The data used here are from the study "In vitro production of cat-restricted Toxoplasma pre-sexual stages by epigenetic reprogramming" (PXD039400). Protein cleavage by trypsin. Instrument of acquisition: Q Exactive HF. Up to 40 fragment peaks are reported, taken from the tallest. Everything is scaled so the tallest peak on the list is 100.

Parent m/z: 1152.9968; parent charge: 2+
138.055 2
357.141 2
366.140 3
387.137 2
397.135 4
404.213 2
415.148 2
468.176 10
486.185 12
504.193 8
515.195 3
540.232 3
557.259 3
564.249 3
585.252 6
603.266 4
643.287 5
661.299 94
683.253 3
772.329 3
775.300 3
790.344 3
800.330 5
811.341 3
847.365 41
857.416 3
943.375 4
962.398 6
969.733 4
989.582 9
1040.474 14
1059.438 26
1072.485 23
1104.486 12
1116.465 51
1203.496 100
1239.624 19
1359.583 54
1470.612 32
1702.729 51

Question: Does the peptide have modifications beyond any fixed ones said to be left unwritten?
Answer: Yes, namely carbamidomethylation on C19.

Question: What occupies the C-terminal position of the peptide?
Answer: That is lysine (K).

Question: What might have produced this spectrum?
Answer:
1. EDSTAVSQQGVSGPDGEPC(cam)EGAK (almost certain)

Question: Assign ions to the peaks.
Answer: {"y(12)": 1203.496, "y(6)": 661.299, "y(14)": 1359.583, "y(17)": 1702.729, "y(11)": 1116.465, "y(8)": 847.365, "y(15)-17": 1470.612, "y(10)": 1059.438, "b(5)-18": 486.185, "b(5)": 504.193, "b(6)-18": 585.252, "y(9)": 962.398, "y(6)-18": 643.287, "b(8)-18": 800.330, "b(6)": 603.266, "y(7)-18": 772.329, "y(5)": 564.249, "y(7)": 790.344, "int. PC(cam)EGA": 515.195, "int. EPC(cam)": 387.137, "y(4)": 404.213, "b(4)-18": 415.148, "int. SGPD": 357.141}

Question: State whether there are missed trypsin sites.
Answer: None present.

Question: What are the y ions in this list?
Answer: y4, y5, y6, y7, y8, y9, y10, y11, y12, y14 and y17.

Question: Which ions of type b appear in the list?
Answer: b5 and b6.